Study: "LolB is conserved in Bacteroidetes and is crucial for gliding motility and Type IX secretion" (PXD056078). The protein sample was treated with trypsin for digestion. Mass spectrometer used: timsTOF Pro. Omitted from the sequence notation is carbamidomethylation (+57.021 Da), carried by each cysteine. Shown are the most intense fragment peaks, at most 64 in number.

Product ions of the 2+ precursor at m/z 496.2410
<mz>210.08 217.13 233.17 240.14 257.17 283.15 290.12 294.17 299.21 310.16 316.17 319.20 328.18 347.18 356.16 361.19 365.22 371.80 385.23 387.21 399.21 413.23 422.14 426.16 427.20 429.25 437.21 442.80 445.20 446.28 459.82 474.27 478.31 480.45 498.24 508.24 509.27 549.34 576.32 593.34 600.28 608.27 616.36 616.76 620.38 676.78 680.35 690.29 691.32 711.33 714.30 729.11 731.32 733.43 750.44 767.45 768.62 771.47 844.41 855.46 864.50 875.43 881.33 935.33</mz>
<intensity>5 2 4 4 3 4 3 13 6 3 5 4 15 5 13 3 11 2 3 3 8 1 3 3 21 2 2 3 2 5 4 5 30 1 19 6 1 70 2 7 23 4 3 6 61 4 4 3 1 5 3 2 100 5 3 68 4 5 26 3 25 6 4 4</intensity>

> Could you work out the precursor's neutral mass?
The neutral mass is 990.467 Da, from (m/z − 1.00728) × 2.

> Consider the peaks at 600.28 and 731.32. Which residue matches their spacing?
Taking the difference yields 131.04, in agreement with methionine (M), residue mass 131.04.

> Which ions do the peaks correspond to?
* 437.21 = y3
* 600.28 = y4
* 731.32 = y5
* 844.41 = y6
* 714.30 = y5-NH3

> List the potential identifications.
FLMYFDR (prob. 0.95)

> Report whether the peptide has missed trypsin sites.
Zero missed sites.

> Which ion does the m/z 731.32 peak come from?
The annotation at m/z 731.32 is y5, which stands for the last 5 residues (MYFDR), charge 1+.